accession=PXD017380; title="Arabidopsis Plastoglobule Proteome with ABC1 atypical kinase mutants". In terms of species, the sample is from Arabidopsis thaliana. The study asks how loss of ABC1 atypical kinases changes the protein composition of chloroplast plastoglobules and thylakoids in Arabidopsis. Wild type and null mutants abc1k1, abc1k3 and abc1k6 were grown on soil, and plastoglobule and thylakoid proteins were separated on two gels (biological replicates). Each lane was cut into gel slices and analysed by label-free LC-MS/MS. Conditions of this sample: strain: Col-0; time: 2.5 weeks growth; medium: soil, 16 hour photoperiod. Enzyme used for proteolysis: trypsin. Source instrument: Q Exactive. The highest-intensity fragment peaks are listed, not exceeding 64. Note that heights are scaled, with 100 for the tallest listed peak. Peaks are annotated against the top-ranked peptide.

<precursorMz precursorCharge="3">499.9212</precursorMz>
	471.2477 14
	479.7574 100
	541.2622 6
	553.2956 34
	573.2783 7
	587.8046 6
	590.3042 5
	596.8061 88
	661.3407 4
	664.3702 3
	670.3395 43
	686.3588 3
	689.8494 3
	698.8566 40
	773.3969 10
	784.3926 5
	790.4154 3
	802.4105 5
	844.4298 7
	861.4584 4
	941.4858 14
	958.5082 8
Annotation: 471.2477 [y9-NH3++]; 479.7574 [y9++]; 541.2622 [int PASIGD]; 553.2956 [y10++]; 573.2783 [y5-NH3]; 587.8046 [y11-H2O++]; 590.3042 [y5]; 596.8061 [y11++]; 661.3407 [y12-H2O++]; 670.3395 [y12++]; 686.3588 [y6-NH3]; 689.8494 [y13-H2O++]; 698.8566 [y13++]; 773.3969 [y7-NH3]; 790.4154 [y7]; 844.4298 [y8-NH3]; 861.4584 [y8]; 941.4858 [y9-NH3]; 958.5082 [y9]
Ranked matches: {"TGFSFPASIGDSRR": "99%"}
Monoisotopic mass: 1496.7372 Da | Cleavages seen: 8 of 13 | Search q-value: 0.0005 | Source protein: Fatty-acid-binding protein 1 (FAP1, Q9M1X2) | Position in protein: 83-96 | Taxon: Arabidopsis thaliana | Observed mass: 1496.742 Da